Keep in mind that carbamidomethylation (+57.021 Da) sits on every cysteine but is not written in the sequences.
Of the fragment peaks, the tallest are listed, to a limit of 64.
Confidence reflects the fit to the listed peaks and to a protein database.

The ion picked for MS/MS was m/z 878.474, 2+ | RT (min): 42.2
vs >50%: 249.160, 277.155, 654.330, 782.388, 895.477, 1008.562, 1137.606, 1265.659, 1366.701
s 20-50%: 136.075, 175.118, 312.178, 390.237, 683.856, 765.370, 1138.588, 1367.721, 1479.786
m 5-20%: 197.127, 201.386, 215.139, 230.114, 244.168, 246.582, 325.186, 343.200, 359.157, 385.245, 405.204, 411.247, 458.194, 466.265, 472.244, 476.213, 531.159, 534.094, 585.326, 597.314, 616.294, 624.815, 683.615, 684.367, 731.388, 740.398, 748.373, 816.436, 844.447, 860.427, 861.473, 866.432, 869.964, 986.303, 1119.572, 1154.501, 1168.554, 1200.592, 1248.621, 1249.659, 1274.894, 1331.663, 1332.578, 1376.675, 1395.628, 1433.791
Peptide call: YLLTQELLQGGEVHR (confidence 99%)
Modified residues: none
Formula: C78H126N22O24
Explained intensity: 73%
Bonds covered: 12 of 14
Measured neutral mass: 1754.933 Da
Stretches of unproven order: Y1-L2, G11-E12
Peak annotations: 782.388 (y(7)), 277.155 (b(2)), 654.330 (y(6)), 895.477 (y(8)), 1137.606 (y(10)), 1008.562 (y(9)), 1366.701 (y(12)), 249.160 (a(2)), 1265.659 (y(11)), 175.118 (y(1)), 683.856 (y(12)++), 1479.786 (y(13)), 312.178 (y(2)), 136.075 (imm(Y)), 765.370 (y(7)-NH3), 390.237 (b(3)), 359.157 (internal TQE), 869.964 (precursor-NH3++), 230.114 (internal TQ), 597.314 (y(5)), 411.247 (y(3)), 740.398 (y(13)++), 624.815 (y(11)-NH3++), 861.473 (b(7)), 197.127 (internal LT-H2O), 1248.621 (y(11)-NH3), 215.139 (internal LT), 731.388 (y(13)-H2O++), 1119.572 (y(10)-H2O), 844.447 (b(7)-NH3)

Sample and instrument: Sample conditions: run type: standard. Peptide fragmentation: HCD. Source: synthetic peptides.